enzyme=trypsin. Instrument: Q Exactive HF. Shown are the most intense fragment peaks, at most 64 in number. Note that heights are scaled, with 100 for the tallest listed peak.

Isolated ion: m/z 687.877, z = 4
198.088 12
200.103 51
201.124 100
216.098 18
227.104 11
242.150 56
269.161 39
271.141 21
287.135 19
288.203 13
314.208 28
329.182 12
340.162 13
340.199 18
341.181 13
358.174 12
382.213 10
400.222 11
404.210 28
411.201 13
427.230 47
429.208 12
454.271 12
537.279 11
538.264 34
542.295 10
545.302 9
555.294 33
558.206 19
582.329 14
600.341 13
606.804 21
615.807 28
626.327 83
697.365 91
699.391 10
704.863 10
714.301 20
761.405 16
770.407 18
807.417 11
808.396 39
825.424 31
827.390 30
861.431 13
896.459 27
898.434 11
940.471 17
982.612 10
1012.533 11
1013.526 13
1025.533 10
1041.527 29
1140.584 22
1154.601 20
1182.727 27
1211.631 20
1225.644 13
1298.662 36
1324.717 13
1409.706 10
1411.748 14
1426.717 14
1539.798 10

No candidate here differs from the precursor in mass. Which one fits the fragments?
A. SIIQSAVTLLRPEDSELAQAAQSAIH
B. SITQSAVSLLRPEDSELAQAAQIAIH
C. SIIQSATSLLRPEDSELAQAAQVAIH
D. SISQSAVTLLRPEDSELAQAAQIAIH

A, that is, SIIQSAVTLLRPEDSELAQAAQSAIH. The counts of b and y ions that match are 13 for A, 5 for B, 5 for C and 5 for D.

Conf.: very strong
Peak identities: 269.16 (y2+), 340.20 (y3+), 427.23 (y4+), 555.29 (y5+), 626.33 (y6+), 697.37 (y7+), 825.42 (y8+), 896.46 (y9+), 1025.53 (y19++), 201.12 (b2+), 314.21 (b3+), 600.34 (b6+), 1182.73 (b11+), 537.28 (y5-H2O+), 538.26 (y5-NH3+), 807.42 (y8-H2O+), 808.40 (y8-NH3+), 404.21 (y8-H2O++), 582.33 (b6-H2O+), 198.09 (int QS-H2O), 200.10 (int AQ), 216.10 (int QS), 227.10 (int PE), 242.15 (int IQ), 271.14 (int AQA), 287.14 (int QSA), 329.18 (int IQS), 358.17 (int AAQS), 400.22 (int IQSA), 558.21 (int PEDSE)